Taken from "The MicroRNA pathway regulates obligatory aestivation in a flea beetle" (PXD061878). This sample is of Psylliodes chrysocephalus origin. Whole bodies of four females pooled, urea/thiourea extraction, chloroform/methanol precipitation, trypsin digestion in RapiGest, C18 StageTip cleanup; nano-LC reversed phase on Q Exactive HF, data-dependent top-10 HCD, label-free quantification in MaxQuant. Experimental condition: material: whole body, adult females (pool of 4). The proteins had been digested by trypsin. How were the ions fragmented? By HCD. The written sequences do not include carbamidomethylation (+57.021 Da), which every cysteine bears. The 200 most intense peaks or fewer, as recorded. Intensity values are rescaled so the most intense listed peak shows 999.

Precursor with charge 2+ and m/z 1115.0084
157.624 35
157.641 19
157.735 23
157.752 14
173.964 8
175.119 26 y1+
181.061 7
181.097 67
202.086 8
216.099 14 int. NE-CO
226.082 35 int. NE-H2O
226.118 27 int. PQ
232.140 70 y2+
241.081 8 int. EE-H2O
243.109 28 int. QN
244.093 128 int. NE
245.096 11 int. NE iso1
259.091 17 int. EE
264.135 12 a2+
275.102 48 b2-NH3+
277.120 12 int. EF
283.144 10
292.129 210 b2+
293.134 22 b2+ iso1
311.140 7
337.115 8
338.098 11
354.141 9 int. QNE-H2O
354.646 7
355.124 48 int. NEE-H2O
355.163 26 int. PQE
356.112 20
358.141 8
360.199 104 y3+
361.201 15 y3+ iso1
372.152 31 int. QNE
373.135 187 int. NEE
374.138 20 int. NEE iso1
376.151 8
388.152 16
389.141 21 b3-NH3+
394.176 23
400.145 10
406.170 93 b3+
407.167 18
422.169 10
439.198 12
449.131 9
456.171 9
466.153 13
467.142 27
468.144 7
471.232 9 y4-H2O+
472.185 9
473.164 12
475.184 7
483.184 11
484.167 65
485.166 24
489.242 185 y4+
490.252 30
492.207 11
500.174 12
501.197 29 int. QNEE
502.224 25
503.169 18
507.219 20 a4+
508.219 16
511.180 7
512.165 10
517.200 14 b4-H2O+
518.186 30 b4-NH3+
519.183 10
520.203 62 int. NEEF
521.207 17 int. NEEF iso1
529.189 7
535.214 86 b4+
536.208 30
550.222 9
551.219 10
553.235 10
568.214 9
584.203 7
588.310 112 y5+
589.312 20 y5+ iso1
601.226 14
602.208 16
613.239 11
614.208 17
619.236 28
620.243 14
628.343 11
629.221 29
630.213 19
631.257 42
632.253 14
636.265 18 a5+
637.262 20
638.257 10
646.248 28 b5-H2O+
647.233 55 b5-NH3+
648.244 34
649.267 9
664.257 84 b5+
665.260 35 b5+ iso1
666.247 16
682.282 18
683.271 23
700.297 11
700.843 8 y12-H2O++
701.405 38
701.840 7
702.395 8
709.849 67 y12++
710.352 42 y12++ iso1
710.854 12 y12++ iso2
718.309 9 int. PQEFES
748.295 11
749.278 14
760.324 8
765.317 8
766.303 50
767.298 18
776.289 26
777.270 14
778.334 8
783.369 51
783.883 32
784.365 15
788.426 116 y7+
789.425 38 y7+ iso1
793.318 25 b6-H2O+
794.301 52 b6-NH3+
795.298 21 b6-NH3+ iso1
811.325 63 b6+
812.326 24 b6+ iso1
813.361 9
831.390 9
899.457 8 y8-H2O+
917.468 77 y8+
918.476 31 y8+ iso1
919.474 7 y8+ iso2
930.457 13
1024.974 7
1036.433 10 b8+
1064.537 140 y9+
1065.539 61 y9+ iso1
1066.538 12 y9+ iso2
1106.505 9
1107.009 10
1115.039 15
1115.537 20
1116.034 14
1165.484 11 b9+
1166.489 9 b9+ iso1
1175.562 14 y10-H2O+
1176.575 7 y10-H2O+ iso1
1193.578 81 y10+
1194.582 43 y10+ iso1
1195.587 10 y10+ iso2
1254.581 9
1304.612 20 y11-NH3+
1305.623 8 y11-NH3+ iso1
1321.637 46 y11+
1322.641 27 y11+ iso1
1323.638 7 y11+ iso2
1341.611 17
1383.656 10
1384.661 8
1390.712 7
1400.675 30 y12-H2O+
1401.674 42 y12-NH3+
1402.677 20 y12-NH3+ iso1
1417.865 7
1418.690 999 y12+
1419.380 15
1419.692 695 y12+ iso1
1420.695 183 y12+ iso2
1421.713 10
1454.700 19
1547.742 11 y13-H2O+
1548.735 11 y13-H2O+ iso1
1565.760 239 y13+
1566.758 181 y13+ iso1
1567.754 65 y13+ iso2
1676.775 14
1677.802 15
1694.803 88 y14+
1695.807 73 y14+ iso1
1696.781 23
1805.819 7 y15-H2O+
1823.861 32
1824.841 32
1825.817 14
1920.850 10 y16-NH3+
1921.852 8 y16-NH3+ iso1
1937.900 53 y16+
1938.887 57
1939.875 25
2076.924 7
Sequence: YQNEEFPQEFESLVEQGR, high
Theoretical neutral mass: 2228.0022 Da
Error: +0.0 ppm
Intensity explained: 76%
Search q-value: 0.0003
Protein match: Uncharacterized protein (PSYICH_LOCUS1702, A0A9P0CBI3)
Protein positions: 321-338
Species: Psylliodes chrysocephalus
Observed mass: 2228.002 Da
Residues the ladder does not order: Y1-Q2, S12-L13